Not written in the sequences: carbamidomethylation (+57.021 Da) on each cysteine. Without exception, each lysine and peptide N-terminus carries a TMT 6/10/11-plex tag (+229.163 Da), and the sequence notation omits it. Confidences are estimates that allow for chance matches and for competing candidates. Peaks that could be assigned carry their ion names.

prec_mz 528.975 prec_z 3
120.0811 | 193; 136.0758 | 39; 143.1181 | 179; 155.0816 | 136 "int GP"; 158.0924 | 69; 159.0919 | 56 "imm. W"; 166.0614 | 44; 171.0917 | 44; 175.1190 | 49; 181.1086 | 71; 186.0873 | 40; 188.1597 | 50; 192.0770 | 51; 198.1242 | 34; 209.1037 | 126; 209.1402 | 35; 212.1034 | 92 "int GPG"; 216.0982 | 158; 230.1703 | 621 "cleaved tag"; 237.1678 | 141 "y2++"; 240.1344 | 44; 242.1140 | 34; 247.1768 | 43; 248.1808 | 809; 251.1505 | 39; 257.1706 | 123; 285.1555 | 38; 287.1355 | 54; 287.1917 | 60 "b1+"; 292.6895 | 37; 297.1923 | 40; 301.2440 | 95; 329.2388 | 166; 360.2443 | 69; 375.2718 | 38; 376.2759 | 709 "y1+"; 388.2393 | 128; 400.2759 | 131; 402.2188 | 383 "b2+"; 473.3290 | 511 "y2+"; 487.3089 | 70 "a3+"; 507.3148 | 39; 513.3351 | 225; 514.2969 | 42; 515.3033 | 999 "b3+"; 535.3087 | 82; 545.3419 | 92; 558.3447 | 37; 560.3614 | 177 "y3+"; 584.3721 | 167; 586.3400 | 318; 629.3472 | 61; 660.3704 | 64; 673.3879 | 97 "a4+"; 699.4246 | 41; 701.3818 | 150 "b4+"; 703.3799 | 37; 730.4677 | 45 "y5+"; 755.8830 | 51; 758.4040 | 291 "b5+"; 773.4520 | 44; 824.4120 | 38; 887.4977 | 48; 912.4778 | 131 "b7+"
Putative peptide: GDLWGPGLSPK - high, 99%
Chemical formula: C68[13C]8H119N15[15N]2O19
Monoisotopic mass: 1583.9077 Da
Intensity explained: 51%
Cleavages seen: 10 of 10
From protein: Hemicentin-1 (HMCN1, Q96RW7)
Protein positions: 2672-2682
Protein's organism: Homo sapiens
Measured neutral mass: 1583.903 Da
Residues the ladder does not order: none

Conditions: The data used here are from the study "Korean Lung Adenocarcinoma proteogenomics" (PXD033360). The sample comes from Homo sapiens. Conditions of this sample: material: lung tissue; clinical group: never-smoker lung adenocarcinoma without EGFR or ALK alteration; extract: tryptic peptides, high-pH reversed-phase fraction, global proteome; fraction: 13. Proteins were cut into peptides with trypsin. Acquisition details: instrument Q Exactive, fragmentation HCD.